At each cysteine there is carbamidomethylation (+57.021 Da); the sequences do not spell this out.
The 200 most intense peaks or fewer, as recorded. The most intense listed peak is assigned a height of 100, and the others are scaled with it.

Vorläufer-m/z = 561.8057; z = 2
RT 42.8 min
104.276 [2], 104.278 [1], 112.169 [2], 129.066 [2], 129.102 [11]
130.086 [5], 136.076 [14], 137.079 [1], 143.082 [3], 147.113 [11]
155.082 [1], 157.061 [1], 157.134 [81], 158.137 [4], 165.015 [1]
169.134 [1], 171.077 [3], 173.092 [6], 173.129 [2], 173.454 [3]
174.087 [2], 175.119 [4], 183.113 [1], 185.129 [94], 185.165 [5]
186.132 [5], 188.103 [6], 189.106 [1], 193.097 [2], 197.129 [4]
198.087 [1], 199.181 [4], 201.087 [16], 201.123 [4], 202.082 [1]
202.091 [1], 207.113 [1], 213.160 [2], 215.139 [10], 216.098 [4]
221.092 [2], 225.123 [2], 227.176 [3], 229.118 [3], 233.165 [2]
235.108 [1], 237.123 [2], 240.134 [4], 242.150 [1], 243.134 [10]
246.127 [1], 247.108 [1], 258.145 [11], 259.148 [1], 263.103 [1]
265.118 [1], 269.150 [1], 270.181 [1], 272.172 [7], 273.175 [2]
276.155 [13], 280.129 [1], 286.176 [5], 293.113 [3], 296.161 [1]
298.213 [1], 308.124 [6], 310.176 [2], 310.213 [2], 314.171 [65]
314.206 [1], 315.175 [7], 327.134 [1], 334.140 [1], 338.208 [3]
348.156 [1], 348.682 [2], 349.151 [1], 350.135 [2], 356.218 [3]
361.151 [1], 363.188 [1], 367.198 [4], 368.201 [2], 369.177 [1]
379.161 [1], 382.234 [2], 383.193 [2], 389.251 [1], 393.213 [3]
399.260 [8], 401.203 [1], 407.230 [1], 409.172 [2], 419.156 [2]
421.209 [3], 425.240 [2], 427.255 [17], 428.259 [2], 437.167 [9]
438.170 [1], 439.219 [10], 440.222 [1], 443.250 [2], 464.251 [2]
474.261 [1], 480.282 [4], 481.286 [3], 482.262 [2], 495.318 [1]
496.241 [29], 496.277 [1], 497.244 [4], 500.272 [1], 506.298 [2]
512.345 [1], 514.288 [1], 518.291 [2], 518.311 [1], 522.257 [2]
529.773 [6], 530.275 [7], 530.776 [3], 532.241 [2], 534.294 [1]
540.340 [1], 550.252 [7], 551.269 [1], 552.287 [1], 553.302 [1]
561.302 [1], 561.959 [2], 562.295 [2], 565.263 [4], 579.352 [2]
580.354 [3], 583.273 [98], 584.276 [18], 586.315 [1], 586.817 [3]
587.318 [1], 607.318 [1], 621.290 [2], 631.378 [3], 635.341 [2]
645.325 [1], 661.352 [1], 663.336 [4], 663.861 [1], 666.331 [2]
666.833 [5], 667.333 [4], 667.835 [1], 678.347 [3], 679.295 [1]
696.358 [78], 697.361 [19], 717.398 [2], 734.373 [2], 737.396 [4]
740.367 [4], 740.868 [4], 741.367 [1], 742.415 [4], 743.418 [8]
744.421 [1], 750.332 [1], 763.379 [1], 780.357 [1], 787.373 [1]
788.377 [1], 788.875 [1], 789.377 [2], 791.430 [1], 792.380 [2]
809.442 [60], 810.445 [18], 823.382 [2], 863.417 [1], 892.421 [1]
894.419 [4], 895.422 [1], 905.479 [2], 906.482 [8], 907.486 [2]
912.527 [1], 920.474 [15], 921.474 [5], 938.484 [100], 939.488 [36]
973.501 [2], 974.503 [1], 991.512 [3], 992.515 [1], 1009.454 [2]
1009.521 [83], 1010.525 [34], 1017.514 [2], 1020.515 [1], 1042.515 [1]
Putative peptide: IAELISGYEK (secure)
Chemical formula: C51H83N11O17 | Mass error: +0.0 ppm | Bonds covered: 9 of 9 | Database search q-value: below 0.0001 | Organism: Sulfurospirillum multivorans
Assignments: y1 at 147.113, y2 at 276.155, y3 at 439.219, y4 at 496.241, y5 at 583.273, y6 at 696.358, y6 2+ at 348.682, y7 at 809.442, y8 at 938.484, y9 at 1009.521, b2 at 185.129, b3 at 314.171, b4 at 427.255, b5 at 540.340, y1-H2O at 129.102, y1-NH3 at 130.086, y2-H2O at 258.145, y3-H2O at 421.209, y5-H2O at 565.263, y6-H2O at 678.347, y7-H2O at 791.430, y8-H2O at 920.474, y9-H2O at 991.512, b3-H2O at 296.161, a2 at 157.134, a3 at 286.176, a4 at 399.260, a5 at 512.345, internal AE-CO at 173.092, internal IS-CO at 173.129, internal IS-H2O at 183.113, internal GY-CO at 193.097, internal LI-CO at 199.181, internal AE at 201.087, internal IS at 201.123, internal EL-CO at 215.139, internal GY at 221.092, internal EL-H2O at 225.123, internal LI at 227.176, internal EL at 243.134, internal YE-CO at 265.118, internal YE at 293.113, internal SGY at 308.124, internal LIS at 314.206, internal ELI-H2O at 338.208, internal GYE at 350.135, internal ELI at 356.218, internal SGYE at 437.167, internal ELIS at 443.250, immonium Y at 136.076, immonium Y 13C at 137.079, a2 13C at 158.137, b2 13C at 186.132, internal AE 13C at 202.091, y2-H2O 13C at 259.148, b3 13C at 315.175, b4 13C at 428.259, internal SGYE 13C at 438.170, y3 13C at 440.222, y4 13C at 497.244, y5 13C at 584.276, y6 13C at 697.361, y7 13C at 810.445, y8-H2O 13C at 921.474, y8 13C at 939.488, y9-H2O 13C at 992.515, y9 13C at 1010.525
Probable co-eluting peptide: NTYYVIGYK, charge 2, m/z 560.79; its peaks: b2 at 216.098, y2 at 310.176, y3 at 367.198, b3 at 379.161, y4 at 480.282, y5 at 579.352, y6 at 742.415, y7 at 905.479

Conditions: The study's record names Sulfurospirillum multivorans and Sulfurospirillum cavolei NBRC 109482. Sample conditions: material: cells; extract: crude extract, short SDS gel cleanup. Protein cleavage by trypsin. Peptides were fragmented with HCD and the spectra were recorded on Orbitrap Fusion.